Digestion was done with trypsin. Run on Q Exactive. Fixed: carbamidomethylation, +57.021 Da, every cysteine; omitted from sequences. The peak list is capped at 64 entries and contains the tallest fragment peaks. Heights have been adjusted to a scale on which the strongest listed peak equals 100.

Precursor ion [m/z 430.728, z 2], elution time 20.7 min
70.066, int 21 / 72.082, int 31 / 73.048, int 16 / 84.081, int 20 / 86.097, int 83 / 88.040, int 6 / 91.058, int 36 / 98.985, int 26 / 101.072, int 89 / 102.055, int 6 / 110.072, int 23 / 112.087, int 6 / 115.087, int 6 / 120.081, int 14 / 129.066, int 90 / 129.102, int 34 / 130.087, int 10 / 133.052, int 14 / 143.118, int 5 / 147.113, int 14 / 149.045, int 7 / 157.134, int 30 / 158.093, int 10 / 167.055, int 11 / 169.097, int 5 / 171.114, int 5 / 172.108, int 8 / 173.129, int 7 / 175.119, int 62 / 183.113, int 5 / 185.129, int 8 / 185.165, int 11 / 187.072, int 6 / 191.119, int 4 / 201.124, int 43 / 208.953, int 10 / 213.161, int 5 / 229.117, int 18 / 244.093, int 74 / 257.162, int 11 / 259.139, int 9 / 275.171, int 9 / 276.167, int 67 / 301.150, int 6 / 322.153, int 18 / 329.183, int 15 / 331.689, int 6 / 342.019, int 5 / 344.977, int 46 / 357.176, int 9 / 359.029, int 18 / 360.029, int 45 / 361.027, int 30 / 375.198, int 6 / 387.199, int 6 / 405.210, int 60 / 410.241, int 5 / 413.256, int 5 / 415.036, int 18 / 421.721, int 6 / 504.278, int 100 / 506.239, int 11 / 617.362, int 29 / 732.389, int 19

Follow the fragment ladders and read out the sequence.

The precursor is at m/z 430.728, its charge is 2+, and its neutral mass is 859.441 Da.

y fragments, read from the C-terminus, starting with one water and one proton (19.018):
y1 175.119: +156.101 = R
y2 276.167: +101.048 = T
y3 405.210: +129.043 = E
y4 504.278: +99.068 = V
y5 617.362: +113.084 = L/I
y6 732.389: +115.027 = D
Gap from the last y ion to MH+: 128.06 = a gap (could be Q, or A + G, in either order)

The b-ion series, read from the N-terminus, with a start of 1.007 (one proton):
b(n) 129.066: +128.059 = a gap (could be Q, or A + G, in either order)
b(n) 244.093: +115.027 = D
b(n) 357.176: +113.083 = L/I

Combined: [128.059]DLVETR. These steps give only the mass of each gap. Read L as L or I.

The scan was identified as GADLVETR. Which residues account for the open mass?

128.059 Da is GA, whose residues add up to 128.059.
Total: 859.440 Da calculated, 859.441 Da from the precursor.

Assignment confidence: 99%
Peak labels: 72.082 = V immonium; 86.097 = L/I immonium; 88.040 = D immonium; 101.072 = a2; 102.055 = E immonium; 112.087 = R-NH3 immonium; 129.066 = b2; 158.093 = y1-NH3; 175.119 = y1; 185.165 = internal-LV-CO; 187.072 = internal-AD; 201.124 = internal-DL-CO; 213.161 = internal-LV; 229.117 = internal-DL; 244.093 = b3; 259.139 = y2-NH3; 276.167 = y2; 329.183 = a4; 357.176 = b4; 387.199 = y3-H2O; 405.210 = y3; 421.721 = p-H2O^2+; 504.278 = y4; 617.362 = y5; 732.389 = y6